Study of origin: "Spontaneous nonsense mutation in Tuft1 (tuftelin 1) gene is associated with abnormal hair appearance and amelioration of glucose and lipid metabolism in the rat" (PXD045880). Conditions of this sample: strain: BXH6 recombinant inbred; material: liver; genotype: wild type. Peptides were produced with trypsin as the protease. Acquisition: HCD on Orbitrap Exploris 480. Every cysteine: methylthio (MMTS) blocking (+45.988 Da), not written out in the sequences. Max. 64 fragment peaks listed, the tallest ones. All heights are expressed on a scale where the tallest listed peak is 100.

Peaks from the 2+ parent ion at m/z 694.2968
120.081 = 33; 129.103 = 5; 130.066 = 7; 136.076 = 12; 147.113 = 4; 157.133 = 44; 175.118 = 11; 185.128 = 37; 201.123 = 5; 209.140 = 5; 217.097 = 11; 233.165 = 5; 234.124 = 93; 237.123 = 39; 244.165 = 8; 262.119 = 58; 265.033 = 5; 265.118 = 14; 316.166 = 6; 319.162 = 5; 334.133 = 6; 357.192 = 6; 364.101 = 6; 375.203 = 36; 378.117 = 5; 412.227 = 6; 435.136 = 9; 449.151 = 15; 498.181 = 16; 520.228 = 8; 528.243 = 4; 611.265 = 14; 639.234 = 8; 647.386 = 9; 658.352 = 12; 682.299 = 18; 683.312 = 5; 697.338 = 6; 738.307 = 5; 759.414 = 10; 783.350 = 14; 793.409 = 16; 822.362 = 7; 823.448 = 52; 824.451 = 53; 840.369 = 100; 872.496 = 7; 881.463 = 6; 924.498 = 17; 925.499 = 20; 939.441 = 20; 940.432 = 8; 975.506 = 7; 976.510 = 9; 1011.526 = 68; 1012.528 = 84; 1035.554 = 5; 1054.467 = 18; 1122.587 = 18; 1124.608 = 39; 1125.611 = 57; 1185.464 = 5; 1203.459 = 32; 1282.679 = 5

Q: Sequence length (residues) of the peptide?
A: It has 13 residues.

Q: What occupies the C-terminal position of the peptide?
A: Arginine, R.

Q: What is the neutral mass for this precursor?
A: The calculation (m/z − 1.00728) × 2 returns 1386.579 Da.

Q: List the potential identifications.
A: ALCDVGTAISCSR 0.99

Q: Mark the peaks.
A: y1 +R = 175.118, y4 +SCS = 498.181, y5 +I = 611.265, y6 +A = 682.299, y7 +T = 783.350, y8 +G = 840.369, y9 +V = 939.441, y10 +D = 1054.467, y11 +C = 1203.459, b2 +AL = 185.128, b4 +CD = 449.151, y8-H2O = 822.362, y11-H2O = 1185.464, a2 = 157.133, int CDV = 364.101, int LCD = 378.117
Likely co-fragmented peptide: NFLSTPQFLYR (2+), giving b2 = 262.119, b3 = 375.203, y6 = 823.448, y7 = 924.498, y8 = 1011.526, y9 = 1124.608